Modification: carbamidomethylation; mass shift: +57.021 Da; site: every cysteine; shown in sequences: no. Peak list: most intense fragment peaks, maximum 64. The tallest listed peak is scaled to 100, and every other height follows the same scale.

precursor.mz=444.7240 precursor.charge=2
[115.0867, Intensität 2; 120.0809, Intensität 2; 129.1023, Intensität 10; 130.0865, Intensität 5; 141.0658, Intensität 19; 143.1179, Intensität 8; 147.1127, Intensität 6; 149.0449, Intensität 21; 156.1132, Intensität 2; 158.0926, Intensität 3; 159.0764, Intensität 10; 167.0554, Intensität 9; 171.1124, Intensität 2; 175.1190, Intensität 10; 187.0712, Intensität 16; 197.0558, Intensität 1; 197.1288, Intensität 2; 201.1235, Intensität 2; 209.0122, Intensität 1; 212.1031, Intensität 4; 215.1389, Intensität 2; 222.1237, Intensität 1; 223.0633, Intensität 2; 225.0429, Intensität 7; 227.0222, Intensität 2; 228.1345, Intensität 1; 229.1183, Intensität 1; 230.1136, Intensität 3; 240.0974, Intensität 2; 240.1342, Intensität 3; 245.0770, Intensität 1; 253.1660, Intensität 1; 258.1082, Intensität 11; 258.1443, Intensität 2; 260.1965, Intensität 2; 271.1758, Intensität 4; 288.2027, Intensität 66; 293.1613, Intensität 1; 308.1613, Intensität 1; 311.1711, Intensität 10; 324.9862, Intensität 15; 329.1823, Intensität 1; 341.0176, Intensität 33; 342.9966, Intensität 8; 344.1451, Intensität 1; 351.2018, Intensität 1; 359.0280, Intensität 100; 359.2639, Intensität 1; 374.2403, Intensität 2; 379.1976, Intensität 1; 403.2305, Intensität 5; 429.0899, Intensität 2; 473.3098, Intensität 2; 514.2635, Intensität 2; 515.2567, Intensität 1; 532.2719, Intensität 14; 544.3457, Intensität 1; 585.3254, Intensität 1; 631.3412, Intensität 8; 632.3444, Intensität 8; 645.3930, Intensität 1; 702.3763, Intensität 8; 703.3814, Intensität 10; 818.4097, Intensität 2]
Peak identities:
175.1190	y1 +R
288.2027	y2 +L
403.2305	y3 +D
532.2719	y4 +E
631.3412	y5 +V
702.3763	y6 +A
187.0712	b2 +AD
258.1082	b3 +A
158.0926	y1-NH3
271.1758	y2-NH3
514.2635	y4-H2O
240.0974	b3-H2O
159.0764	a2
230.1136	a3
344.1451	VED internal
Candidate: ADAVEDLR (confidence 99%)
PTMs: none; Calculated mass: 887.4349 Da; Precursor mass error: -1.6 ppm; Intensity explained: 33%; Bond coverage: 6 of 7; Source protein: Protein kinase C and casein kinase substrate in neurons protein 2 (PACSIN2, Q9UNF0); Position in protein: 277-284; Protein's organism: Homo sapiens; Precursor neutral mass: 887.433 Da; Order not fixed by the main ion series: A1-D2

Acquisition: The sample was taken from Homo sapiens. Which fragmentation method? HCD.